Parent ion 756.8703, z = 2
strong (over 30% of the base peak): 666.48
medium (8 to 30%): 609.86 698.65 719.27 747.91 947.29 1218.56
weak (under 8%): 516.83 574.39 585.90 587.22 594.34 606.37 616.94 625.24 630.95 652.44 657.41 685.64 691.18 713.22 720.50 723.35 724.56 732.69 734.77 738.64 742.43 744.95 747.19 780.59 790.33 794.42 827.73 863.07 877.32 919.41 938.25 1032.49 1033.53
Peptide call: HAAPGDAVAEIDALY (99%)
Modified residues: none | Formula: C67H101N17O23 | Calculated mass: 1511.7256 Da | Explained intensity: 59% | Organism: Homo sapiens | Precursor neutral mass: 1511.726 Da
Labelled peaks:
  594.34 y5
  723.35 y6
  794.42 y7
  719.27 b8
  790.33 b9
  919.41 b10
  1032.49 b11
  1218.56 b13
  609.86 b13(2+)
  666.48 b14(2+)
  747.91 precursor-18(2+)
  1033.53 b11 iso1

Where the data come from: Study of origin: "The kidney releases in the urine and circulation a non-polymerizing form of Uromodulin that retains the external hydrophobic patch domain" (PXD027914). Organism: Homo sapiens. The study asks whether a non-polymerizing form of uromodulin that keeps the external hydrophobic patch (THP+EHP) exists in urine and serum. Uromodulin was immunoprecipitated from human urine (after removing polymerizing THP) or from serum and digested with trypsin or chymotrypsin to map its C terminus by LC-MS/MS with different fragmentation modes. Experimental condition: method: Orbitrap Fusion Lumos, chymotrypsin digest, CID. The peptides come from proteins digested with chymotrypsin. Fragment ions were generated by CID. MS2 resolution: low (0.5 m/z tolerance).